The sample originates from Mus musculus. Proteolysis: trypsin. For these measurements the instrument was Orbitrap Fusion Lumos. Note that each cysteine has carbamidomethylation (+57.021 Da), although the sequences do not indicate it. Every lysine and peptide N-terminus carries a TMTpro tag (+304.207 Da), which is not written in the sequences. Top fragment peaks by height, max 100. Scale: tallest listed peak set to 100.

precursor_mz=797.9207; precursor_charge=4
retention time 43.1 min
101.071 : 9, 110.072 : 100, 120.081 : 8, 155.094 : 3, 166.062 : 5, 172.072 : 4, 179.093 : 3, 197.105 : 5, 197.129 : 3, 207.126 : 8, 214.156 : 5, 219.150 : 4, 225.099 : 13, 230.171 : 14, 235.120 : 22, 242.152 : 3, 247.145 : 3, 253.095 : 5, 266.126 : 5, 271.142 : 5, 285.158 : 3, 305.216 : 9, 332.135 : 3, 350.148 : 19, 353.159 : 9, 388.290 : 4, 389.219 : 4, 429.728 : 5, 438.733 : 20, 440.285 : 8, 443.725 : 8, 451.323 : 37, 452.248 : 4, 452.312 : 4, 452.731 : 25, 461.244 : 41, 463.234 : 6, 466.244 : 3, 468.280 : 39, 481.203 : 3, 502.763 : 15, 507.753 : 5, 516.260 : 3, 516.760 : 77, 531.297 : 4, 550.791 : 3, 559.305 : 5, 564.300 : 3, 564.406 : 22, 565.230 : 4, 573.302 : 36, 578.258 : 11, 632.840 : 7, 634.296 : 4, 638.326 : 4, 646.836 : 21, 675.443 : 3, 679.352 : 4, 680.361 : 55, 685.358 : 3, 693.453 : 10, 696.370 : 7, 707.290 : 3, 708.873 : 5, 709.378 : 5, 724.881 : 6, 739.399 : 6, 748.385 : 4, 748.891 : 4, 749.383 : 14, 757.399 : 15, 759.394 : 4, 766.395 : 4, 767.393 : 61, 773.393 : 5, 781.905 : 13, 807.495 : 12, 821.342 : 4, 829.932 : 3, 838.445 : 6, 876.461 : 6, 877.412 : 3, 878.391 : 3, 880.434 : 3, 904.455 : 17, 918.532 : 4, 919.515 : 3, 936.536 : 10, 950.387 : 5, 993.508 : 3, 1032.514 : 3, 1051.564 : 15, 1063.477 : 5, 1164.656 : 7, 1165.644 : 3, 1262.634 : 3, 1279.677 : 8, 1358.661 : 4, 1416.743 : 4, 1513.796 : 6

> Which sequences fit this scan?
YPDSHQLFVGNLPHDIDENELK (prob. 99%)

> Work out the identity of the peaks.
110.072 = H immonium; 516.760 = b6^2+; 767.393 = b4; 680.361 = b3; 468.280 = b1; 451.323 = y1; 573.302 = b7^2+; 452.731 = b5^2+; 564.406 = y2; 235.120 = internal PH; 646.836 = b8^2+; 350.148 = internal PHD; 904.455 = b5; 1051.564 = y6; 757.399 = y10^2+; 749.383 = b4-H2O; 225.099 = internal SH; 781.905 = b11^2+; 807.495 = y4; 578.258 = internal PHDID; 936.536 = y5; 693.453 = y3; 353.159 = internal SHQ; 305.216 = tag ion; 101.071 = Q immonium; 443.725 = b5-H2O^2+; 207.126 = internal PH-CO; 1279.677 = y8; 120.081 = F immonium; 440.285 = a1; 696.370 = b9^2+; 1164.656 = y7; 724.881 = b10^2+; 739.399 = a4; 1513.796 = y10; 876.461 = a5; 463.234 = internal LPHD; 838.445 = b12^2+; 773.393 = b11-NH3^2+; 271.142 = internal VGN; 197.105 = internal SH-CO; 266.126 = internal HQ; 253.095 = internal HD; 507.753 = b6-H2O^2+; 709.378 = y9^2+ M+1; 708.873 = y9^2+; 214.156 = internal QL-CO; 748.891 = y10-NH3^2+; 219.150 = internal FV-CO; 638.326 = b8-NH3^2+; 918.532 = y5-H2O; 389.219 = internal QLF; 1416.743 = y9; 172.072 = internal GN; 481.203 = internal HDID; 242.152 = internal QL; 919.515 = y5-NH3; 1032.514 = b6; 285.158 = internal GNL; 829.932 = b12-NH3^2+; 466.244 = internal SHQL; 564.300 = b7-H2O^2+; 675.443 = y3-H2O; 247.145 = internal FV

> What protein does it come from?
Ras GTPase-activating protein-binding protein 2 (G3bp2, P97379), residues 327 to 348.

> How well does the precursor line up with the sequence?
We calculate m/z 797.9182, so the error is +3.2 ppm.

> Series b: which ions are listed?
b1, b3, b4, b5, b6, b7, b8, b9, b10, b11 and b12.

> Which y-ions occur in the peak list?
y1, y2, y3, y4, y5, y6, y7, y8, y9 and y10.